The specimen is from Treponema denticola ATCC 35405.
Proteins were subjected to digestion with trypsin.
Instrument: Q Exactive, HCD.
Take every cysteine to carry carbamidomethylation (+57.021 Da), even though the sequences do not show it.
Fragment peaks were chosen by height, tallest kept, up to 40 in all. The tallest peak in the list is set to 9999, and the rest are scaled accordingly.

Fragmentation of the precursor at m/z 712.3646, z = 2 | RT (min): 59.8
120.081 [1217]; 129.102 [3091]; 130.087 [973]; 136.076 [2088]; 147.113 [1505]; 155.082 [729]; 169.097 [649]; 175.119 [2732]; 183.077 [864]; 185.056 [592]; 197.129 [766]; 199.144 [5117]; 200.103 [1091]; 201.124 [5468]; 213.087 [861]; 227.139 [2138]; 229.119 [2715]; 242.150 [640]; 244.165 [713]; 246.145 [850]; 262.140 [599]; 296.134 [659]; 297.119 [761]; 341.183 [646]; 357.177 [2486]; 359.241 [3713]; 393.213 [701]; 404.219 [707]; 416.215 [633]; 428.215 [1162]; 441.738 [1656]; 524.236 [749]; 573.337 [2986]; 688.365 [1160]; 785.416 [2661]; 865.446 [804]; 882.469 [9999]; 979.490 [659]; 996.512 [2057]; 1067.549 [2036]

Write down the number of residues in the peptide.
13 amino acid residues.

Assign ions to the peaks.
175.119 [y1], 359.241 [y3], 573.337 [y5], 688.365 [y6], 785.416 [y7], 393.213 [y7^2], 882.469 [y8], 441.738 [y8^2], 996.512 [y9], 1067.549 [y10], 229.119 [b2], 357.177 [b3], 428.215 [b4], 865.446 [y8-NH3], 979.490 [y9-NH3], 201.124 [a2], 200.103 [int(QA)], 213.087 [int(PD)], 242.150 [int(LQ)], 524.236 [int(PPDVD)]

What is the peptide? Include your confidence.
DLQANPPDVDALR
Match probability: 0.99

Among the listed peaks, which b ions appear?
b2, b3 and b4.